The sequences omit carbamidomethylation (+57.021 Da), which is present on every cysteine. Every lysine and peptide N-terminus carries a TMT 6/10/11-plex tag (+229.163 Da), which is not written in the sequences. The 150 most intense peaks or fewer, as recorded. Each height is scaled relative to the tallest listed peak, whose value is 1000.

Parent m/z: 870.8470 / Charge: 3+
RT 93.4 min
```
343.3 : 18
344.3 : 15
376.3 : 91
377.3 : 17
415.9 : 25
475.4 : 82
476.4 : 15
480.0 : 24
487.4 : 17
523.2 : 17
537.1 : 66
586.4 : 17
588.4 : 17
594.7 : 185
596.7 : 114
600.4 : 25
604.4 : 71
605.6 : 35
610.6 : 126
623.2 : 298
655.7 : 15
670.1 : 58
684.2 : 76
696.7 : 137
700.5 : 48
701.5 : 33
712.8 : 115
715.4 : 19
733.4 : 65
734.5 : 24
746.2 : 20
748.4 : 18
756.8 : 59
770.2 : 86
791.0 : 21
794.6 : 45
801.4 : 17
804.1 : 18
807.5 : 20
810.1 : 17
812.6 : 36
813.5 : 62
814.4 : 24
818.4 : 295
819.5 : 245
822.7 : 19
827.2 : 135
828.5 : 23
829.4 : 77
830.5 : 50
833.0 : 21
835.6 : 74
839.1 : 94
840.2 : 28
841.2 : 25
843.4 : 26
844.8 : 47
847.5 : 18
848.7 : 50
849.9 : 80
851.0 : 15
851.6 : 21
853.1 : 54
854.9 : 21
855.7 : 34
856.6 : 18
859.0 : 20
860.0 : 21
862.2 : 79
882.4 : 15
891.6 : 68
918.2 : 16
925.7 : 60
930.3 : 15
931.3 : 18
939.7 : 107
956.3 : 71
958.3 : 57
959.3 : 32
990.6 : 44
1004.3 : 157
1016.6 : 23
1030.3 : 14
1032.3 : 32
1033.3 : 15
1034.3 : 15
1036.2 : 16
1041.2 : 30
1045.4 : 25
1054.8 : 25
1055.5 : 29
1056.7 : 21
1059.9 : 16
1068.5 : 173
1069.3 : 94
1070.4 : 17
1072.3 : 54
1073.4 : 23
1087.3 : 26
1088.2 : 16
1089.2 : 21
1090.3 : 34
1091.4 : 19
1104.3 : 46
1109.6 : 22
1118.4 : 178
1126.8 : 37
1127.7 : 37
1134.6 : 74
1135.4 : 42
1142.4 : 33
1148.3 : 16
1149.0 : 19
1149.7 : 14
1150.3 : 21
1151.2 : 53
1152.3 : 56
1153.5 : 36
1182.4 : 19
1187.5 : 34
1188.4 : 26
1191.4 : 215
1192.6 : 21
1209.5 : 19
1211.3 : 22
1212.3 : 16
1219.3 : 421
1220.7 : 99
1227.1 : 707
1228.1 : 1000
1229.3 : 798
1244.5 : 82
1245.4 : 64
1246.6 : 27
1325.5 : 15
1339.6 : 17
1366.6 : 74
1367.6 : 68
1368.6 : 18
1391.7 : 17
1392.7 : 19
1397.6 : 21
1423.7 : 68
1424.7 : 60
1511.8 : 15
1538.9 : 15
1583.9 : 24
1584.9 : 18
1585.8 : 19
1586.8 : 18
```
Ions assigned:
  376.3 y1 +K
  475.4 y2 +V
  604.4 y3 +E
  733.4 y4 +E
  1244.5 y7 +GPK
  623.2 y7 2+
  696.7 y8 2+ +F
  770.2 y9 2+ +F
  827.2 y10 2+ +N
  891.6 y11 2+ +E
  1134.6 y13 2+ +KE
  700.5 b2 +LK
  829.4 b3 +E
  1219.3 b6 +ENF
  610.6 b6 2+
  1366.6 b7 +F
  1423.7 b8 +G
  939.7 b10 2+ +PK
  1004.3 b11 2+ +E
  1068.5 b12 2+ +E
  1118.4 b13 2+ +V
  594.7 y11 3+ or y6 2+
  712.8 b8 2+ or b12 3+
  818.4 y10-NH3 2+ or y10-H2O 2+
  377.3 y1 isotope
  476.4 y2 isotope
  734.5 y4 isotope
  830.5 b3 isotope
  1245.4 y7 isotope
  1367.6 b7 isotope
  1424.7 b8 isotope
Best hit: LKEENFFGPKEEVK
P(correct): 99%
Other contenders: none
Modified residues: only the fixed ones | Precursor mass error: -1.9 ppm | Share of listed intensity explained: 35% | Cleavages seen: 12 of 13 | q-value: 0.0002 | Source protein: Insulin-like growth factor 2 mRNA-binding protein 1 (IGF2BP1, Q9NZI8) | Protein positions: 474-487 | Protein's organism: Homo sapiens | Neutral mass: 2609.519 Da | Stretches of unproven order: P9-K10

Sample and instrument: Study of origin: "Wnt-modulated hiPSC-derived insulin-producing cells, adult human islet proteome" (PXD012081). This one is from Homo sapiens. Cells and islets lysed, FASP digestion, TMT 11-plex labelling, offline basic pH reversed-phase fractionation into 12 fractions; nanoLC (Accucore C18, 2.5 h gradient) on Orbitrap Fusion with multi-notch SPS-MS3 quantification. Sample details: run type: fraction series; material: hiPSC-derived pancreatic endocrine cells and adult pancreatic islets (mixed in TMT pool); extract: basic pH reversed-phase peptide fraction. Enzyme used for proteolysis: trypsin. For these measurements the instrument was Orbitrap Fusion and fragmentation was done by CID. Fragment tolerance: 0.5 m/z.